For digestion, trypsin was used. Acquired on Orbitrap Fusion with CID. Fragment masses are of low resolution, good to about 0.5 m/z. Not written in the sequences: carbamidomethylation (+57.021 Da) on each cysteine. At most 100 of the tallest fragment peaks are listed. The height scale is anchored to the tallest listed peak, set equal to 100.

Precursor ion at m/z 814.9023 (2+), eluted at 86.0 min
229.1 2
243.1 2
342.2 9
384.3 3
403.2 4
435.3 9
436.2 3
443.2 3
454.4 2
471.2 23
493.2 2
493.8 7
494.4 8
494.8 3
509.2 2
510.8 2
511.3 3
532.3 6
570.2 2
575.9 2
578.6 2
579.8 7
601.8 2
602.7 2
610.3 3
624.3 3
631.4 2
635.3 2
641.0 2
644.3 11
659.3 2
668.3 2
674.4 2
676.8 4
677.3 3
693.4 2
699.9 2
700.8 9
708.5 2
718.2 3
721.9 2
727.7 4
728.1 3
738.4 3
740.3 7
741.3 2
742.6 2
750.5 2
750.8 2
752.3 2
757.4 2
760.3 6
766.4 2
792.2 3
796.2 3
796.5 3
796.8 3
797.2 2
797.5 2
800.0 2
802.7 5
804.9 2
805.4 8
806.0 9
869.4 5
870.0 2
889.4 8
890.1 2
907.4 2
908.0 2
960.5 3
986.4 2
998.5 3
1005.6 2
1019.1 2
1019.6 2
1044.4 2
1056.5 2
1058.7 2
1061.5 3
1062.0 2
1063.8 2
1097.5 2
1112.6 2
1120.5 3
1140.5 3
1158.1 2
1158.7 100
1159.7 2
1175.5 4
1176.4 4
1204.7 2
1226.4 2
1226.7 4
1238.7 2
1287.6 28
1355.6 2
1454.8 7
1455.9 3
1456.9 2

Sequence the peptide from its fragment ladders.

The precursor has m/z 814.9023 and charge 2+, which gives a neutral mass of 1627.790 Da.

y series read C-terminus first; origin at water plus a proton (19.018):
y ion 403.2: +384.2 = a gap of unknown composition
y ion 532.3: +129.1 = E
y ion 631.4: +99.1 = V
y ion 760.3: +128.9 = E
y ion 889.4: +129.1 = E
y ion 960.5: +71.1 = A
y ion 1061.5: +101.0 = T
y ion 1158.7: +97.2 = P
y ion 1287.6: +128.9 = E
Subtracting the last y ion from MH+: 341.2 = a gap of unknown composition

b ladder (N-terminus first), start = proton (1.007):
b ion 342.2: +341.2 = a gap of unknown composition
b ion 471.2: +129.0 = E
b ion 740.3: +269.1 = possibly L/I + R (order not shown)
b ion 869.4: +129.1 = E
b ion 998.5: +129.1 = E
b ion 1097.5: +99.0 = V
b ion 1226.7: +129.2 = E
b ion 1454.8: +228.1 = possibly D + L/I, or E + V, or M + P, or N + N (order not shown)
Delta (MH+ - H2O - last b): 156.0 = R

Combined: {341.2}EPTAEEVE{228.1}R. These steps give only the mass of each gap.

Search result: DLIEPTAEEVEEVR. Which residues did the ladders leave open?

The gap of 341.2 is DLI, calculated 341.195.
The gap of 228.1 is EV, calculated 228.111.
Whole peptide: calculated 1627.794 Da, measured 1627.790.

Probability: 99%
Annotation: y10 at 1158.7 | y11 at 1287.6 | b4 at 471.2 | y11^2 at 644.3 | b3 at 342.2 | p-18^2 at 806.0 | y12^2 at 700.8 | y7 at 889.4 | b13 at 1454.8 | y10^2 at 579.8 | b7 at 740.3 | y6 at 760.3 | y4 at 532.3 | b8 at 869.4 | y3 at 403.2 | b11 at 1226.7 | b13 M+1 at 1455.9 | y10-18 at 1140.5 | y8 at 960.5 | b9 at 998.5 | a4 at 443.2 | y9 at 1061.5 | y5 at 631.4 | b10 at 1097.5 | y10 M+1 at 1159.7 | y9-17 at 1044.4 | b7 M+1 at 741.3